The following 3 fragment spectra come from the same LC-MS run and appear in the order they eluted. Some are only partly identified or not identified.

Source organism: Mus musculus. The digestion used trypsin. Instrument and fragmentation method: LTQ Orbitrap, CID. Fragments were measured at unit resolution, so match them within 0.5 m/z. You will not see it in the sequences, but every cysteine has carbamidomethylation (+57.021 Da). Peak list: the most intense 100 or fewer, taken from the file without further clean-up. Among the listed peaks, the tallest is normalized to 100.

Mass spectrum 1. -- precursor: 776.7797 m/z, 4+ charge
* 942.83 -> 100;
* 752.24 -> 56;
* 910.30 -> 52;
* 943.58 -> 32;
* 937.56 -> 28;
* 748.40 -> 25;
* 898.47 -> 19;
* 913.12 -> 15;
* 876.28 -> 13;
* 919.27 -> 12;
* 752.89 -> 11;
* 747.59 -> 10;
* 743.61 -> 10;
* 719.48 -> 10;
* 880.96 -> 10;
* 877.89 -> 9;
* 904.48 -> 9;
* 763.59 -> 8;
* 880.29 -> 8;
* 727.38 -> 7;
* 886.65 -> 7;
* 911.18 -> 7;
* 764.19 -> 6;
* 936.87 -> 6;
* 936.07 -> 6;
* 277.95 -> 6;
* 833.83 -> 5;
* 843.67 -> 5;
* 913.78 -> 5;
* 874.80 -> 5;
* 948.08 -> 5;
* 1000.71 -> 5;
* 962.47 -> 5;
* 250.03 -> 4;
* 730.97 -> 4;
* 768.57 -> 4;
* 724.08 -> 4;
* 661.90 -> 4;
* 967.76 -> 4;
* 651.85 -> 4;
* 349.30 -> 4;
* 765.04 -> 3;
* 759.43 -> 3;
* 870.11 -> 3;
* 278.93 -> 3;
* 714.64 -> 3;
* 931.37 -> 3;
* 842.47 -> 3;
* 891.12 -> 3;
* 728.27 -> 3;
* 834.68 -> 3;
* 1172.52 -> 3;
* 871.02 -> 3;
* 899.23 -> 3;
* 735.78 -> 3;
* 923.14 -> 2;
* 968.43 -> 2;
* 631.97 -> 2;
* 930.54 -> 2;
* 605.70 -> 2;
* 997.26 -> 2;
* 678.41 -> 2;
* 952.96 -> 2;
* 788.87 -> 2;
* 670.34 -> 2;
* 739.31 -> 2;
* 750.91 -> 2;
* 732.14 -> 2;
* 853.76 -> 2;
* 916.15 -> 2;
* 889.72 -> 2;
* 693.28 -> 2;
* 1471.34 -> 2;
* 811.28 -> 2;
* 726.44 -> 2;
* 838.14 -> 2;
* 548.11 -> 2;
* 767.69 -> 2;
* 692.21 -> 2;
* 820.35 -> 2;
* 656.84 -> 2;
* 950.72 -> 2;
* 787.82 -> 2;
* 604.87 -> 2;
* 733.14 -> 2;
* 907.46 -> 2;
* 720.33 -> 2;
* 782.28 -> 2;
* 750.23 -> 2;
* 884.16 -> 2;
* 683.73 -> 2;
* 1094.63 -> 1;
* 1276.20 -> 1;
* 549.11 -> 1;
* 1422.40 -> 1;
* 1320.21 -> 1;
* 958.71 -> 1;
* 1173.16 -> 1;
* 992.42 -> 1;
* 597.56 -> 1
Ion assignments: 898.47 [y16^2+], 1172.52 [y20^2+], 876.28 [y22^3+ +S(+79.97)D], 919.27 [y23^3+ +E], 942.83 [y24^3+ +A], 349.30 [b3 +NYA], 913.12 [y23-H2O^3+], 910.30 [y24-H3PO4^3+], 880.29 [b7-NH3], 605.70 [b10-H3PO4^2+], 670.34 [b11-H3PO4^2+], 842.47 [b14-H3PO4^2+], 250.03 [a2], 719.48 [y13^2+ or b11^2+], 752.24 [parent-H3PO4^4+]
Proposed peptide: NYAES(+79.97)DHS(+79.97)EDEDNDNNSATTEESNKK via the M+1 peak, probability 0.95
Share of listed intensity explained: 45%
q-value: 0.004
From protein: Arginine-glutamic acid dipeptide repeats protein (Rere, Q80TZ9)
Location: 49-74
Species: Mus musculus

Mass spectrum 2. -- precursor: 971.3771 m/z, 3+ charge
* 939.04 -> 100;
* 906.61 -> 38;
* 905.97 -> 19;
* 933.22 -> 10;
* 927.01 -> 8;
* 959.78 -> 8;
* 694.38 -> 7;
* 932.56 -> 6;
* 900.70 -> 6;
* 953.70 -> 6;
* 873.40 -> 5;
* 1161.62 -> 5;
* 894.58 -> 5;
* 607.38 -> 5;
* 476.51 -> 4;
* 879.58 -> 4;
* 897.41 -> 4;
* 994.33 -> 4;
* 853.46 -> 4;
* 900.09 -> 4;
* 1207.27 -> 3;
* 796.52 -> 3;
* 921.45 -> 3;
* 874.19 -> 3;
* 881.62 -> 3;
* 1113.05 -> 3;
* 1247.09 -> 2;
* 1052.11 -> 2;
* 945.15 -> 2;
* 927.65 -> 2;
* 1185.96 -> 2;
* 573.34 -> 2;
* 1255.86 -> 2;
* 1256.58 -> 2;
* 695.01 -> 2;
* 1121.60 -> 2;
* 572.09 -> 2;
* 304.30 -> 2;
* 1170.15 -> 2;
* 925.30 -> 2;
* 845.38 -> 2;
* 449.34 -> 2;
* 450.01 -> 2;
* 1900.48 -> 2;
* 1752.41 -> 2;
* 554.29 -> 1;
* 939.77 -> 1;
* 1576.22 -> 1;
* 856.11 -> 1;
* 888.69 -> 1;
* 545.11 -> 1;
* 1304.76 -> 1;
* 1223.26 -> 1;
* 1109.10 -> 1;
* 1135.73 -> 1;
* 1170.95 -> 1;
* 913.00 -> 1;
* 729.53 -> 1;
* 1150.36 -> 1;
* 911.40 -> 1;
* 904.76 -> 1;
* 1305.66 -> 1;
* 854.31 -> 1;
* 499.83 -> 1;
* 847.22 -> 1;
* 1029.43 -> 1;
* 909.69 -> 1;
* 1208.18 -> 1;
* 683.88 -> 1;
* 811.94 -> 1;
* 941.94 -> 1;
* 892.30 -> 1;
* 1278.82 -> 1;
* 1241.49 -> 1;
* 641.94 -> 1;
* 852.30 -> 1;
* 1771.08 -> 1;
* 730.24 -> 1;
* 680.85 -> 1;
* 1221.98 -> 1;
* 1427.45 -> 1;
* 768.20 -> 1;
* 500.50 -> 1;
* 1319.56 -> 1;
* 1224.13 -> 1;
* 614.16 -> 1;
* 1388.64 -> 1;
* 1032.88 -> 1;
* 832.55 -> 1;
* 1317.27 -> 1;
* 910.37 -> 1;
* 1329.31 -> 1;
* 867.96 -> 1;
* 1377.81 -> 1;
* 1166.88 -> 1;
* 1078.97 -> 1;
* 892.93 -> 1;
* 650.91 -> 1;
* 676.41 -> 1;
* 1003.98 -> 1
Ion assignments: 573.34 [y5], 607.38 [y12^2+], 694.38 [y14^2+ +SS], 796.52 [y16^2+ +GF], 853.46 [y17^2+ +N], 1052.11 [y20^2+ +DS(+79.97)D], 1207.27 [b9], 879.58 [y8-H2O], 994.33 [b8-H3PO4], 959.78 [b18-H3PO4^2+], 1161.62 [b21-H2O^2+], 939.04 [parent-H3PO4^3+], 1208.18 [b9 isotope]
Proposed peptide: RFGDS(+79.97)S(+79.97)DS(+79.97)DNGFSSAGSTPARPTVEK, probability 0.90
Share of listed intensity explained: 41%
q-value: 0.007
From protein: m7GpppN-mRNA hydrolase (Dcp2, Q9CYC6)
Location: 242-267
Species: Mus musculus

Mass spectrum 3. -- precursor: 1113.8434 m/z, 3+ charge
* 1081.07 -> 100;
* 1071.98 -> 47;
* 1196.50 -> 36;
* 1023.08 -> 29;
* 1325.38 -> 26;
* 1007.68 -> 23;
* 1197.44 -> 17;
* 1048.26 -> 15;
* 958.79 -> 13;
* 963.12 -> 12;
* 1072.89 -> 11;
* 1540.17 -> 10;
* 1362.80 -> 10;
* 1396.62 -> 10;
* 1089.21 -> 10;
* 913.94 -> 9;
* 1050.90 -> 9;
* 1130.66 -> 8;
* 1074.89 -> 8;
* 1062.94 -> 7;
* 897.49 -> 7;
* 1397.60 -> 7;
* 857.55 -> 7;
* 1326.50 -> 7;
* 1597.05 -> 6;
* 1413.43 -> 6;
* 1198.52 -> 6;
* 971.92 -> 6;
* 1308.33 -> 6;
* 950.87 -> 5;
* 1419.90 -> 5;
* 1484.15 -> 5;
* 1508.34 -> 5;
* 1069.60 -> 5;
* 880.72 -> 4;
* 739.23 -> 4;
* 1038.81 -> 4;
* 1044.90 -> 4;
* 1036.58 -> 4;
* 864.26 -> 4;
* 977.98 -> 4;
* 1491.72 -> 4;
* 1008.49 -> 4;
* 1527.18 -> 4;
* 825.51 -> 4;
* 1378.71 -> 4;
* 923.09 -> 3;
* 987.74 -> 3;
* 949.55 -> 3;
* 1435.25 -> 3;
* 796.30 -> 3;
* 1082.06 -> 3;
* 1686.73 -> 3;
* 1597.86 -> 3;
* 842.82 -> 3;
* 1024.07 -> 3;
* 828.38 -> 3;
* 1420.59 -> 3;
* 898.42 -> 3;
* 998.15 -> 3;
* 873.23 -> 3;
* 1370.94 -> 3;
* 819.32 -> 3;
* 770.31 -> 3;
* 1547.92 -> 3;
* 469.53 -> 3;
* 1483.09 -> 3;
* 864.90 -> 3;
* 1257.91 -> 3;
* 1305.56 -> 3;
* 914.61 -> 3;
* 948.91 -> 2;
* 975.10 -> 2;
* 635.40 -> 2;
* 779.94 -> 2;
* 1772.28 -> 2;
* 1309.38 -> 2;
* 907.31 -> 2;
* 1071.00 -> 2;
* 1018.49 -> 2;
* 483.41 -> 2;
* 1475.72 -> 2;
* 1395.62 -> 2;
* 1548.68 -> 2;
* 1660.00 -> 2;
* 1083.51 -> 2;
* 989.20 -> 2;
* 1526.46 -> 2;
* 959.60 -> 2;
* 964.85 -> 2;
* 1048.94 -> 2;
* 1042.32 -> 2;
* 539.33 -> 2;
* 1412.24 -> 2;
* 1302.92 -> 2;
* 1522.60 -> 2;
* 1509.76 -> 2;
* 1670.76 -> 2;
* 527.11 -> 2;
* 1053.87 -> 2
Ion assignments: 842.82 [y15^2+], 907.31 [y16^2+ +E], 1308.33 [b10], 971.92 [b16^2+], 1071.98 [b18^2+ +AE], 1362.80 [b23^2+], 1484.15 [b25^2+ +LQ(+0.98)], 1597.05 [b27^2+ +IL], 958.79 [b17-H3PO4^2+], 1023.08 [b18-H3PO4^2+], 913.94 [b24-H3PO4^3+], 1435.25 [b25-H3PO4^2+], 1491.72 [b26-H3PO4^2+], 963.12 [b16-H2O^2+ or b16-NH3^2+], 1007.68 [b17^2+ or y18-H2O^2+], 1081.07 [parent-H3PO4^3+], 1309.38 [b10 isotope]
Proposed peptide: SRRDS(+79.97)ICS(+79.97)SVSMESSLAEPQDELLQ(+0.98)ILK, probability 0.15 or S(+79.97)RRDSICSSVS(+79.97)MESSLAEPQDELLQILK via the M+1 peak, probability 0.10 or S(+79.97)RRDSICSS(+79.97)VSMESSLAEPQDELLQILK via the M+1 peak, probability 0.05 or S(+79.97)RRDSICSSVSMESS(+79.97)LAEPQDELLQILK via the M+1 peak, probability 0.05 or none of these, probability 0.65